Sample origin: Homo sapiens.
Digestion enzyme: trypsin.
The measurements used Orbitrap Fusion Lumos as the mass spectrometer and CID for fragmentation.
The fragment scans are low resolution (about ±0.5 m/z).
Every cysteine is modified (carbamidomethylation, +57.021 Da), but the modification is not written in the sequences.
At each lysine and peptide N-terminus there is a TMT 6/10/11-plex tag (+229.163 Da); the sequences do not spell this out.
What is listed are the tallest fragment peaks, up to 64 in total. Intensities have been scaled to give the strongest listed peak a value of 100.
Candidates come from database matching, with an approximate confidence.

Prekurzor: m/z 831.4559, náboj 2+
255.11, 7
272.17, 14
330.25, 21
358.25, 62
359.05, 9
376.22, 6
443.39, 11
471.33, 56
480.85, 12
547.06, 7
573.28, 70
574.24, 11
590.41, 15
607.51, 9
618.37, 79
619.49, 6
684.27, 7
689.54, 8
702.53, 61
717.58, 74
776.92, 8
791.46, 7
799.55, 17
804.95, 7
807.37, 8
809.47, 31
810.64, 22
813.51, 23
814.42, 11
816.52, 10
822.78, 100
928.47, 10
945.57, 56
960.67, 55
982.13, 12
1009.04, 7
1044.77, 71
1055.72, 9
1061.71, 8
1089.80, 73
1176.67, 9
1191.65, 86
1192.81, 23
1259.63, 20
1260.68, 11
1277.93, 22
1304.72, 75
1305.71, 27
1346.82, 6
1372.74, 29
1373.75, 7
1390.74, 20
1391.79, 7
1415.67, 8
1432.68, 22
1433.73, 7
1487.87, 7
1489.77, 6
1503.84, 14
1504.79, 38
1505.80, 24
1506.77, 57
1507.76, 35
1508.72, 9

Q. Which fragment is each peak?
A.
- y2 +PR, 272.17
- y5 +STI, 573.28
- y6 +E, 702.53
- y8 +NE, 945.57
- y9 +V, 1044.77
- y10 +F, 1191.65
- y11 +L, 1304.72
- b1 +Q, 358.25
- b2 +L, 471.33
- b3 +F, 618.37
- b4 +V, 717.58
- b6 +NE, 960.67
- b7 +E, 1089.80
- b8 +S, 1176.67
- b9 +T, 1277.93
- b10 +I, 1390.74
- b11 +P, 1487.87
- y2-NH3, 255.11
- y6-H2O, 684.27
- y8-NH3, 928.47
- b9-H2O, 1259.63
- b10-H2O, 1372.74
- a1, 330.25
- a2, 443.39
- a3, 590.41
- a4, 689.54
- a7, 1061.71
- b5-H2O or y7-H2O, 813.51
- p-H2O²⁺, 822.78
- b1+i, 359.05
- y5+i, 574.24
- b3+i, 619.49
- y10+i, 1192.81
- y11+i, 1305.71
- b10+i, 1391.79

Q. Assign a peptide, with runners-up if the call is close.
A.
#1 QLFVNEESTIPR - 99%

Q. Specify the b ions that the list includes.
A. b1, b2, b3, b4, b6, b7, b8, b9, b10 and b11.

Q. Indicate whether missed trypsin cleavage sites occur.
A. Zero.

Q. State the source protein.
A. Polymeric immunoglobulin receptor (PIGR, P01833), residues 343 to 354.

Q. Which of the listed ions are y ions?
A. y2, y5, y6, y8, y9, y10 and y11.